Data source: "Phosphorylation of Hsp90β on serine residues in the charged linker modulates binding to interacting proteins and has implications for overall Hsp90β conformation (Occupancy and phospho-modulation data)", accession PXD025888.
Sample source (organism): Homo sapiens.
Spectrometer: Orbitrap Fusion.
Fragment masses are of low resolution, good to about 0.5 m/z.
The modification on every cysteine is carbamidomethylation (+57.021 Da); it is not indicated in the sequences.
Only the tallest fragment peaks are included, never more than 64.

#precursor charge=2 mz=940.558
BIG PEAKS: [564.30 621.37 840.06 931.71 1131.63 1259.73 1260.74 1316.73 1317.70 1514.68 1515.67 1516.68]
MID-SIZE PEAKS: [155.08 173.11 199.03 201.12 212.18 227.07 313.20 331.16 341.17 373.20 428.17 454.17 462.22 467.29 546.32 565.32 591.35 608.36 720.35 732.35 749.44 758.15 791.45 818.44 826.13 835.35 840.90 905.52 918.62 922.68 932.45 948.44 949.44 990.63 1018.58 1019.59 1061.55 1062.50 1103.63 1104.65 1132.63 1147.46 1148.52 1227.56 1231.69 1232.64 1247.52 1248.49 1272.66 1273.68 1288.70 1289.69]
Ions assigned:
  155.08 y1 +K[+8.0142]
  212.18 y2 +G
  313.20 y3 +T
  467.29 y5 +PG
  564.30 y6 +P
  621.37 y7 +G
  749.44 y8 +Q
  1272.66 y13
  720.35 y14^2 +R[+10.0083]
  201.12 b2 +TV
  608.36 b5 +LQR[+10.0083]
  818.44 b7 +PL
  905.52 b8 +S
  1018.58 b9 +L
  1131.63 b10 +I
  1259.73 b11 +Q
  1316.73 b12 +G
  546.32 y6-18
  732.35 y8-17
  591.35 b5-17
  173.11 a2
  990.63 a9
  1231.69 a11
  931.71 prec-18^2
  565.32 y6 M+1
  1019.59 b9 M+1
  1132.63 b10 M+1
  1260.74 b11 M+1
  1273.68 y13 M+1
  1317.70 b12 M+1
Call: TVLQR[+10.0083]PLSLIQGPPGTGK[+8.0142] (99%)
Monoisotopic mass: 1879.1010 Da | Bonds covered: 13 of 17 | Organism: Homo sapiens | Precursor neutral mass: 1879.101 Da